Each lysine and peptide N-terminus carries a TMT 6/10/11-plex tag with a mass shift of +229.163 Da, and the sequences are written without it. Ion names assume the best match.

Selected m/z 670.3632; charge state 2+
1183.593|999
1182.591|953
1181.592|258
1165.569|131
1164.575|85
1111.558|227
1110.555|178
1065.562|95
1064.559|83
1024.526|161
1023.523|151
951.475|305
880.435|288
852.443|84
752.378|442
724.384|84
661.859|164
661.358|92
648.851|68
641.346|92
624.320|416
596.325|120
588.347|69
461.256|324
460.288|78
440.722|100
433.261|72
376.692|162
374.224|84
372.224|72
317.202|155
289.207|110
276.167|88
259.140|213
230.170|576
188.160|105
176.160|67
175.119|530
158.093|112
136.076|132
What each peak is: y1 +R = 175.119 | y2 +T = 276.167 | y4 +AL = 460.288 | y5 +Q = 588.347 | y9 = 1023.523 | b1 +S = 317.202 | b2 +G = 374.224 | b3 +S = 461.256 | b4 +Y = 624.320 | b5 +Q = 752.378 | b6 +Q = 880.435 | b7 +A = 951.475 | b8 +L = 1064.559 | y1-NH3 = 158.093 | y2-NH3 = 259.140 | y3-NH3 = 372.224 | a1 = 289.207 | a3 = 433.261 | a4 = 596.325 | a5 = 724.384 | a6 = 852.443 | prec-H2O^2 = 661.358 | Imm-Y = 136.076 | tag ion = 230.170 | y9 iso1 = 1024.526 | b8 iso1 = 1065.562
Plausible peptides:
1. SGSYQQALTR [0.99]
Modified residues: only the fixed ones
Elemental formula: C54[13C]4H95N16[15N]O19
Monoisotopic mass: 1338.7095 Da
Error: +1.8 ppm
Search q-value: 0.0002

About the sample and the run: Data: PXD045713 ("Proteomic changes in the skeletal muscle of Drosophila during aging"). Derived from Drosophila melanogaster. Sample details: run type: fraction series; strain: w1118; material: thorax (skeletal muscle), male; mixed conditions: age 1 week and 8 weeks; fraction: 14. Digestion protease: trypsin. Acquired on Orbitrap Fusion with HCD.